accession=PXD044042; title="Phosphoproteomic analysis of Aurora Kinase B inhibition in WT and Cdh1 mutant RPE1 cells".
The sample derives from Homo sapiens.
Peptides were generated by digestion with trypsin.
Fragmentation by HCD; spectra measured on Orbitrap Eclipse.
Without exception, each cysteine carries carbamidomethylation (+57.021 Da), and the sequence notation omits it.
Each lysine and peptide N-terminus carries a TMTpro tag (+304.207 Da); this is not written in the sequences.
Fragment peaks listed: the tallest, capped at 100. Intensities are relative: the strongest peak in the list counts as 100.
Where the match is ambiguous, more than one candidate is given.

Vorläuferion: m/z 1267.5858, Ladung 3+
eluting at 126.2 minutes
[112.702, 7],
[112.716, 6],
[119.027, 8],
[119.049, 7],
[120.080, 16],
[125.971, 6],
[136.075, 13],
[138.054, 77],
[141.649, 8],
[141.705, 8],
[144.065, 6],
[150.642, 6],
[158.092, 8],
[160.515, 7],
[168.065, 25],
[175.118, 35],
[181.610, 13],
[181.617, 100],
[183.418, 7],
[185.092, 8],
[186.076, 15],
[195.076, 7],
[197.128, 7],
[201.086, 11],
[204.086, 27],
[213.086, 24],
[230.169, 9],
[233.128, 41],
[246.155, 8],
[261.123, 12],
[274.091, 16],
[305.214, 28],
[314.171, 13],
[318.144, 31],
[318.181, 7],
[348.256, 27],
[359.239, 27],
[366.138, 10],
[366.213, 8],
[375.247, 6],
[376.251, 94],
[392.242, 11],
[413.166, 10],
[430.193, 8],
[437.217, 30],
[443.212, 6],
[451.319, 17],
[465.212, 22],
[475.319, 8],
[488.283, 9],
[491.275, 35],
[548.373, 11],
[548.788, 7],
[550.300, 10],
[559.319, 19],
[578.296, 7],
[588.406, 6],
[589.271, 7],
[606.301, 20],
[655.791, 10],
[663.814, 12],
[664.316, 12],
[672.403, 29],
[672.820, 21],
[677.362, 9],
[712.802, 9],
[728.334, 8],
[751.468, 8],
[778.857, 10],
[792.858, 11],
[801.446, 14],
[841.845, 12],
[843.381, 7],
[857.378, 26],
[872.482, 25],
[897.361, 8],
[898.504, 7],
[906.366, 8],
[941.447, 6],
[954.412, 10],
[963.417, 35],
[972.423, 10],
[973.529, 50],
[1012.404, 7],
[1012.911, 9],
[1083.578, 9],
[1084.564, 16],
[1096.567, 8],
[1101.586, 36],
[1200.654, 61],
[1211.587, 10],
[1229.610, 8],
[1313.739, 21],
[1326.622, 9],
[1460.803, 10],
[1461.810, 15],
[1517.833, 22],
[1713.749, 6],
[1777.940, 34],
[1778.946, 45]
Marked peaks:
175.12 → y1
246.16 → y2
359.24 → y3
488.28 → y4
559.32 → y5
672.40 → y6
801.45 → y7
872.48 → y8
973.53 → y9
1101.59 → y10
1200.65 → y11
1313.74 → y12
1460.80 → y13
1517.83 → y14
1777.94 → y16
376.25 → b1
392.24 → b5++
898.50 → b6
712.80 → b10++
841.85 → b12++
906.37 → b13++
1012.40 → b15++
158.09 → y1-NH3
1083.58 → y10-H2O
1084.56 → y10-NH3
491.28 → b7-H3PO4++
1096.57 → b8-H3PO4
548.79 → b8-H3PO4++
1211.59 → b9-H3PO4
606.30 → b9-H3PO4++
1326.62 → b10-H3PO4
663.81 → b10-H3PO4++
728.33 → b11-H3PO4++
792.86 → b12-H3PO4++
1713.75 → b13-H3PO4
857.38 → b13-H3PO4++
897.36 → b13-H2O++
963.42 → b15-H3PO4++
348.26 → a1
185.09 → int(PD-CO)
201.09 → int(AE)
213.09 → int(PD)
233.13 → int(PY-CO)
261.12 → int(PY)
314.17 → int(AEI)
318.14 → int(PYG)
318.18 → int(GFI)
430.19 → int(QTAE)
443.21 → int(EIAE)
465.21 → int(PYGF)
578.30 → int(PYGFI)
677.36 → int(PYGFIV)
120.08 → imm F
136.08 → imm Y
305.21 → cleaved tag
664.32 → b10-H3PO4++ M+1
1012.91 → b15++ M+1
1461.81 → y13 M+1
1778.95 → y16 M+1
Peptide call: APGPRDT[+79.9663]DDDEEEPDPYGFIVQTAEIAEIAR, probability 99%
Modified residues: phosphorylation on T7 | Precursor mass error: -1.9 ppm | Share of listed intensity explained: 66% | Bond coverage: 21 of 30 | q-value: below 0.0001 | Protein match: Centrosomal protein of 170 kDa protein B (CEP170B, Q9Y4F5) | Organism: Homo sapiens | Order taken from the database: P2-R5, T7-D10, P14-D15, P16-Y17